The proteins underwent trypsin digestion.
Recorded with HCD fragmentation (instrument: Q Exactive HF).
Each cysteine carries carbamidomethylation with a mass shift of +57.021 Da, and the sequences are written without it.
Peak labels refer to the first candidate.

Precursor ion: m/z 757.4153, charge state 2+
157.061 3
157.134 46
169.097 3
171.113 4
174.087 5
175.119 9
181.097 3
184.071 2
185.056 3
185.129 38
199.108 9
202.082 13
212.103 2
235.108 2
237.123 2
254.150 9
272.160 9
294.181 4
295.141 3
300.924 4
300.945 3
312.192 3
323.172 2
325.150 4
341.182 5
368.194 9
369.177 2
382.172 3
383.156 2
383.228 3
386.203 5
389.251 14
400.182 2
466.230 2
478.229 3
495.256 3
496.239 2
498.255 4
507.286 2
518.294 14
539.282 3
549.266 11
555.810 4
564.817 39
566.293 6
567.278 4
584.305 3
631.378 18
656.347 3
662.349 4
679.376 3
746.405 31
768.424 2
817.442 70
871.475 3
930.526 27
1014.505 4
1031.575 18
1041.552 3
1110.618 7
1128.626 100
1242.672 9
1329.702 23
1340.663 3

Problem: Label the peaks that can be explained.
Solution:
175.119 → y1
389.251 → y2
518.294 → y3
631.378 → y4
746.405 → y5
817.442 → y6
930.526 → y7
1031.575 → y8
1128.626 → y9
564.817 → y9 2+
1242.672 → y10
1329.702 → y11
185.129 → b2
272.160 → b3
386.203 → b4
584.305 → b6
768.424 → b8
507.286 → y8-H2O 2+
1110.618 → y9-H2O
555.810 → y9-H2O 2+
656.347 → y11-H2O 2+
254.150 → b3-H2O
368.194 → b4-H2O
369.177 → b4-NH3
466.230 → b5-NH3
566.293 → b6-H2O
567.278 → b6-NH3
679.376 → b7-H2O
157.134 → a2
171.113 → int PT-CO
174.087 → int SN-CO
181.097 → int PT-H2O
184.071 → int SN-H2O
199.108 → int PT
202.082 → int SN
212.103 → int NP
294.181 → int PTL-H2O
312.192 → int PTL
383.228 → int PTLA
400.182 → int SNPT
498.255 → int PTLAD

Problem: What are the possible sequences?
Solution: AISNPTLADIEK[+86.0368]R
Assignment confidence: highly likely

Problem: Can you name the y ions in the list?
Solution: y1, y2, y3, y4, y5, y6, y7, y8, y9, y10 and y11.

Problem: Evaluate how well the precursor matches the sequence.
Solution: Error in ppm: +0.8 (calculated m/z 757.4147).